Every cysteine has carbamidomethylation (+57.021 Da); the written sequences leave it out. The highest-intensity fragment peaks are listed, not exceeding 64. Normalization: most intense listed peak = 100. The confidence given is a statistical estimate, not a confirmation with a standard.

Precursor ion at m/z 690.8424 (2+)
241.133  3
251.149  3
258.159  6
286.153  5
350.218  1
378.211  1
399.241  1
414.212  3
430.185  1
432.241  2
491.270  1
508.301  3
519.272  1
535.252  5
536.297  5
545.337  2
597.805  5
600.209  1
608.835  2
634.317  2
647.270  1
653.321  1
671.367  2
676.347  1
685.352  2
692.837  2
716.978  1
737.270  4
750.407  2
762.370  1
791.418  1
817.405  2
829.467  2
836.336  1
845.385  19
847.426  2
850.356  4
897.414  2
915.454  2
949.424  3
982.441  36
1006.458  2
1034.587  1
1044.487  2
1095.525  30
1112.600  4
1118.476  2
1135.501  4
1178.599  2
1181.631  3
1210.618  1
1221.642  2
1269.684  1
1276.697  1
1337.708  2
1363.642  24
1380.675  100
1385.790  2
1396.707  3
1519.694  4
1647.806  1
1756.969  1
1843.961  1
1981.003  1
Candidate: WVLHYFCEVK
ID confidence: 0.99
Precursor error: +0.4 ppm; Matched intensity: 67%; Bond coverage: 7 of 9; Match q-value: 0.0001; Protein: Importin-7 (Ipo7, Q9EPL8); Location: 478-487; Specificity: one end was not made by the enzyme
Annotated peaks: 535.25 y4, 845.39 y6, 982.44 y7, 1095.53 y8, 597.81 y9^2, 286.15 b2, 399.24 b3, 536.30 b4, 1006.46 b7, 1135.50 b8, 258.16 a2, 508.30 a4, 1380.68 precursor, 350.22 int VLH, 414.21 int LHY, 600.21 int YFCE

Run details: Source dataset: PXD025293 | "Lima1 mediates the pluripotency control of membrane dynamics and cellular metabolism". The sample was obtained from Mus musculus. The sample: treatment: proximity-dependent biotinylation of Lima1 interactors; extract: anti-biotin antibody enrichment of biotinylated peptides. Protease used: trypsin. The instrument in this experiment was timsTOF Pro. These are deconvoluted peaks, so an ion of higher charge, the precursor included, can appear at its 1+ m/z.